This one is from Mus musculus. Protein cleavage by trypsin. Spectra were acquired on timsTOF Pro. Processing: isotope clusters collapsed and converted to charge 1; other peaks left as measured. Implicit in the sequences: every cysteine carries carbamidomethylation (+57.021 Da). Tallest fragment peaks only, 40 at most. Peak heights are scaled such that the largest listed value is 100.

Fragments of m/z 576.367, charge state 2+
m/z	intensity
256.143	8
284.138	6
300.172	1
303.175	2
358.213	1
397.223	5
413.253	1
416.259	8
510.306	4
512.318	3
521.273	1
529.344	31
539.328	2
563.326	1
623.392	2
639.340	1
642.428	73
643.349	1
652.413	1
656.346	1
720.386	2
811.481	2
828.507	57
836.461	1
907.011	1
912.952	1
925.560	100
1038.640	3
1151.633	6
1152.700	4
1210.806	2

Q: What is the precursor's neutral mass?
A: Result 1150.719 Da; calc: (m/z − 1.00728) × 2.

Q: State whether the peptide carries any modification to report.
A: Modifications to report: none.

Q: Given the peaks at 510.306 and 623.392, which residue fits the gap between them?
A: The separation is 113.086, consistent with leucine or isoleucine (L/I) at residue mass 113.084.

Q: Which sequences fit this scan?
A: LLPWLLLQR
Certainty: very high, 99%
Other candidates: none in contention

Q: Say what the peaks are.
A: 303.175 [y2] | 416.259 [y3] | 529.344 [y4] | 642.428 [y5] | 828.507 [y6] | 925.560 [y7] | 1038.640 [y8] | 510.306 [b4] | 623.392 [b5] | 512.318 [y4-NH3] | 811.481 [y6-NH3] | 256.143 [int PW-CO] | 284.138 [int PW] | 300.172 [int WL] | 397.223 [int LPW] | 413.253 [int WLL]

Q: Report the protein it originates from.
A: tRNA (uracil-5-)-methyltransferase homolog A (Trmt2a, Q8BNV1), residues 199 to 207.

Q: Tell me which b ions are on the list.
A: b4 and b5.

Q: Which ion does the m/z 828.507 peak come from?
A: m/z 828.507 = y6; the last 6 residues (WLLLQR), charge 1+.